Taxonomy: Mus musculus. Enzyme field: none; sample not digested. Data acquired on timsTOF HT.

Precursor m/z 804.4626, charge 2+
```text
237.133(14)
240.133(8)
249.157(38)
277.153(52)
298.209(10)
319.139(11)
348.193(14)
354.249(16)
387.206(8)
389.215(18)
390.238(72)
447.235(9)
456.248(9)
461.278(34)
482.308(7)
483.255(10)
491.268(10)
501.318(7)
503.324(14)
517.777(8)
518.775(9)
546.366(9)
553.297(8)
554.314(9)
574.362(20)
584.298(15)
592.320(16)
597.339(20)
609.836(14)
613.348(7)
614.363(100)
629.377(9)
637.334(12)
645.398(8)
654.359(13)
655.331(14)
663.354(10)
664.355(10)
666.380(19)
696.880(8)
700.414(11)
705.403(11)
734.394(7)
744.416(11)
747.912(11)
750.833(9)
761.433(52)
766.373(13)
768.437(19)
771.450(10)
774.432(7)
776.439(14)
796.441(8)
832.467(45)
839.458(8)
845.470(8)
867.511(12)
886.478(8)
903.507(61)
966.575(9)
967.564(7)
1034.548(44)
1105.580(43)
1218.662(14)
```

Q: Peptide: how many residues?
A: It has 14 residues.

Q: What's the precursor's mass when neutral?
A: Taking the proton mass 1.00728 off the m/z and then multiplying by 2 gives 1606.911 Da.

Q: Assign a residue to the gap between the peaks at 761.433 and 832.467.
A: The match is alanine (A): gap 71.034, residue mass 71.037.

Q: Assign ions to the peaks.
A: 389.22 [y3 +KQN]; 614.36 [y5 +PK]; 761.43 [y6 +F]; 832.47 [y7 +A]; 903.51 [y8 +A]; 1034.55 [y9 +M]; 517.78 [y9++]; 1105.58 [y10 +A]; 553.30 [y10++]; 1218.66 [y11 +L]; 609.84 [y11++]; 666.38 [y12++ +L]; 747.91 [y13++ +Y]; 277.15 [b2 +IY]; 390.24 [b3 +L]; 503.32 [b4 +L]; 574.36 [b5 +A]; 705.40 [b6 +M]; 776.44 [b7 +A]; 597.34 [y5-NH3]; 886.48 [y8-NH3]; 249.16 [a2]; 546.37 [a5]; 354.25 [PKK internal]; 387.21 [LAMA internal]; 461.28 [YLLA internal]; 482.31 [PKKQ internal]; 501.32 [FPKK internal]

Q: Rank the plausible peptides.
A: IYLLAMAAFPKKQN
Confidence: probable

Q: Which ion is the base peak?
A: The peak at m/z 614.363 belongs to y5, i.e. the last 5 residues (PKKQN), charge 1+.

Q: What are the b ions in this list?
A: b2, b3, b4, b5, b6 and b7.